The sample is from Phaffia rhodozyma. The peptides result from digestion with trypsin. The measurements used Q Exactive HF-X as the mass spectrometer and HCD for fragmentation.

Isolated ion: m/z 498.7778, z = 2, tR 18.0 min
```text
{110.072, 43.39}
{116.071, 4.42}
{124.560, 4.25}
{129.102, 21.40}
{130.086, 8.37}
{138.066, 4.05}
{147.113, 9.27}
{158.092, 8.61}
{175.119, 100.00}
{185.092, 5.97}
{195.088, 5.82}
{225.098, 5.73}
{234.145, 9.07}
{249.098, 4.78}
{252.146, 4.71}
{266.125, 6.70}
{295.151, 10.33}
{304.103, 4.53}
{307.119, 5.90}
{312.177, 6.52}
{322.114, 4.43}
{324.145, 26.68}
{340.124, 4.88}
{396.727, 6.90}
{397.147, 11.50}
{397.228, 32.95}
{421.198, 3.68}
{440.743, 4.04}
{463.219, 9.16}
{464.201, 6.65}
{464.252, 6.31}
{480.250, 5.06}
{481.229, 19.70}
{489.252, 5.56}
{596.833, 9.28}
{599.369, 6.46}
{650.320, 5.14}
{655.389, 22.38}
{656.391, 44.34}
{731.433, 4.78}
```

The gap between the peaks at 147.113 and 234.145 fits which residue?
It works out to 87.032, which fits serine (S) (residue mass 87.032).

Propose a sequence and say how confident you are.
{"HQIEAALSK": "high, 99%"}

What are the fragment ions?
110.072 immonium H; 129.102 y(1)-18; 130.086 y(1)-17; 147.113 y(1); 234.145 y(2); 249.098 b(2)-17; 266.125 b(2); 650.320 b(6); 731.433 y(7)

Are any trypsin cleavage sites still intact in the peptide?
No site was missed.